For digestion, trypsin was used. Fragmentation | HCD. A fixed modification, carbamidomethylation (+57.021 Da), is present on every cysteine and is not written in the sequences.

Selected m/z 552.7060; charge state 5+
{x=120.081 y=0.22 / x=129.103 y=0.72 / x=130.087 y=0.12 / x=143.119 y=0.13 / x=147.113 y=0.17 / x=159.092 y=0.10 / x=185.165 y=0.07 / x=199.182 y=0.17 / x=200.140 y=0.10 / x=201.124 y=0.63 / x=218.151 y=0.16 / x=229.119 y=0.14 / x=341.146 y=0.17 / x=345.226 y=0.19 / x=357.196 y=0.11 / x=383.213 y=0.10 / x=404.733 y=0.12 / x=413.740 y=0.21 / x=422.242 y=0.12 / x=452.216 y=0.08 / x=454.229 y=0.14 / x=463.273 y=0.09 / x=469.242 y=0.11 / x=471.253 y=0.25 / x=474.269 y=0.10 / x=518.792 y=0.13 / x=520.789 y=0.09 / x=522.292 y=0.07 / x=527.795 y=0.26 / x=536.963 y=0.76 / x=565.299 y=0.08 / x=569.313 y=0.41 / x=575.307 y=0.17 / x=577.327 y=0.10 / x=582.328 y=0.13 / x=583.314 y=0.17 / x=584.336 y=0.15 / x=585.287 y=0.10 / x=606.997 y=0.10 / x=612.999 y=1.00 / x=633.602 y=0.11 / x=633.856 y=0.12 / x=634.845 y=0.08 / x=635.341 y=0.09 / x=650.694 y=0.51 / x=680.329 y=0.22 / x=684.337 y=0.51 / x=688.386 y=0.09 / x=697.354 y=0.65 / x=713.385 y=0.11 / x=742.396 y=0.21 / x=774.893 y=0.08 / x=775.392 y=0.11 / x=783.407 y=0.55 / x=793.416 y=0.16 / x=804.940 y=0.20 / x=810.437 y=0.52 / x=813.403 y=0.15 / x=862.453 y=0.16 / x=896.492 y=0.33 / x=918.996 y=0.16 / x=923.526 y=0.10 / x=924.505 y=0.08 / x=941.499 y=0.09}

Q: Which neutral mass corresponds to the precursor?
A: 2758.494 Da, from (m/z − 1.00728) × 5.

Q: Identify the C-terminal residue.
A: Lysine, K.

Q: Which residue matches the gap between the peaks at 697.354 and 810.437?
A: Difference 113.083, in line with leucine or isoleucine (L/I) (residue mass 113.084).

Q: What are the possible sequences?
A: DLKPENLILDHRGYAKLVDFGFAK (confidence 99%)

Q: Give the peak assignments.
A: Imm-F 120.081, y1-H2O 129.103, y1-NH3 130.087, y1 147.113, y2-H2O 200.140, a2 201.124, y2 218.151, b2 229.119, int(PEN) 341.146, y4 422.242, int(PENL) 454.229, int(KPEN) 469.242, y14³⁺ 536.963, b5-H2O 565.299, y5 569.313, y15³⁺ 575.307, b5 583.314, y16³⁺ 612.999, y17³⁺ 650.694, b6-NH3 680.329, y6 684.337, y18³⁺ 688.386, b6 697.354, y7 783.407, b7-NH3 793.416, y14²⁺ 804.940, b7 810.437, y15²⁺ 862.453, y8 896.492, y16²⁺ 918.996, b8 923.526

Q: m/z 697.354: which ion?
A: m/z 697.354 is b6: the first 6 residues (DLKPEN), charge 1+.

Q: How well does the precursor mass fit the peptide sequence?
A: The m/z calculates to 552.7034, so the error is +4.7 ppm.